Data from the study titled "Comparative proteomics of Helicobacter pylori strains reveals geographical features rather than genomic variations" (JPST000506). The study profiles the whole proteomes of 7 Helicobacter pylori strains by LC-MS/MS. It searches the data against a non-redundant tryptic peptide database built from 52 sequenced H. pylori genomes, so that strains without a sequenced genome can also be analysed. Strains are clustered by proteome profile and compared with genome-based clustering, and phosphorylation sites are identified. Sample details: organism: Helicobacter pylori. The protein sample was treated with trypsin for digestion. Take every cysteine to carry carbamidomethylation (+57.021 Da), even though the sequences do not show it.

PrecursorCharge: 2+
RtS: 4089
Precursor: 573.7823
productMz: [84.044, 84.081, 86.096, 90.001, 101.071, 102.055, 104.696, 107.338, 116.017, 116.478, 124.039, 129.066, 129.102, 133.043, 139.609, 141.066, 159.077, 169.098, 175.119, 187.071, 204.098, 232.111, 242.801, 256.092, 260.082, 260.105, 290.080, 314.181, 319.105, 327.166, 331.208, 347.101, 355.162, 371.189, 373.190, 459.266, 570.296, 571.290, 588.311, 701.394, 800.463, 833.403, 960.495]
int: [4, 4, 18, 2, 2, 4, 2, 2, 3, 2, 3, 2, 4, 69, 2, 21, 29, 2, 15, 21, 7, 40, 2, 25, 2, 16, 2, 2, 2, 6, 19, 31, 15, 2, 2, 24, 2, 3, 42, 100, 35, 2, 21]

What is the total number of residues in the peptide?
Residues: 10.

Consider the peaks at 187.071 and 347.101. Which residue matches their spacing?
The spacing comes out at 160.030. That corresponds to cysteine (C) with carbamidomethylation, residue mass 160.031.

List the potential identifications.
GECVLEQGVR (prob. 0.99)

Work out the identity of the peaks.
mz,ion
84.044,immonium E-H2O
86.096,immonium L/I
101.071,immonium Q
102.055,immonium E
133.043,immonium C(cam)
159.077,a2
175.119,y1
187.071,b2
232.111,int. CV-CO
260.105,int. CV
290.080,int. EC
314.181,y3-NH3
319.105,a3
331.208,y3
347.101,b3
373.190,int. CVL
459.266,y4
570.296,y5-H2O
588.311,y5
701.394,y6
800.463,y7
960.495,y8